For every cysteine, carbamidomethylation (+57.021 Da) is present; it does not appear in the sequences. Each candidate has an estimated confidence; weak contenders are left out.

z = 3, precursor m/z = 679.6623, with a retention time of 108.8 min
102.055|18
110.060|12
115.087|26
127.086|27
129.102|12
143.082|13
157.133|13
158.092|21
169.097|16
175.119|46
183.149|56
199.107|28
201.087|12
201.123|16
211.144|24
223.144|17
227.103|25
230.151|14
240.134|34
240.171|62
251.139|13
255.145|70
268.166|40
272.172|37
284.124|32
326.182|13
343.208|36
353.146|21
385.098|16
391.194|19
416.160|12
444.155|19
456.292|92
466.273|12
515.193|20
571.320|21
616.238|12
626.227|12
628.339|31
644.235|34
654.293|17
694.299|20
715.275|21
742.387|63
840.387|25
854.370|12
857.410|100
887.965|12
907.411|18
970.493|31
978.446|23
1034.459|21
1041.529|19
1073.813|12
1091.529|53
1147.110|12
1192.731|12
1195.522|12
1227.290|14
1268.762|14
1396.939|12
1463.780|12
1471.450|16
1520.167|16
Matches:
1) AAPLPEGCAEAIDNGDIAPR (firm, 99%)
Elemental formula: C85H137N25O31S
Monoisotopic mass: 2035.9633 Da
Backbone bonds with an ion: 12 of 19
Protein: Elongation factor 2 (MGAL_10B026869, A0A8B6EYD8)
Order taken from the database: L4-E10
Annotated peaks: 102.055 (imm E), 115.087 (a2), 143.082 (b2), 158.092 (y1-NH3), 169.097 (int(AP)), 175.119 (y1), 183.149 (int(PL-CO)), 199.107 (int(PE-CO)), 201.087 (int(AE)), 211.144 (int(PL)), 227.103 (int(PE)), 240.134 (b3), 255.145 (y2-NH3), 272.172 (y2), 284.124 (int(PEG)), 326.182 (y3-NH3), 343.208 (y3), 444.155 (int(PEGC)), 456.292 (y4), 515.193 (int(PEGCA)), 571.320 (y5), 628.339 (y6), 644.235 (int(PEGCAE)), 654.293 (int(PLPEGC)), 742.387 (y7), 840.387 (y8-NH3), 857.410 (y8), 970.493 (y9), 1041.529 (y10)

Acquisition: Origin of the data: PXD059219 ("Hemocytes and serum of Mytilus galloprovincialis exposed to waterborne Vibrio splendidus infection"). This sample is of Mytilus galloprovincialis origin. Experimental condition: run type: fraction series; material: hemocytes; tmt mix: 5 control and 5 Vibrio splendidus infected pools; fraction: high pH fraction 1. The enzyme used for digestion was trypsin. The mass spectrometer used for acquisition was LTQ Orbitrap Elite.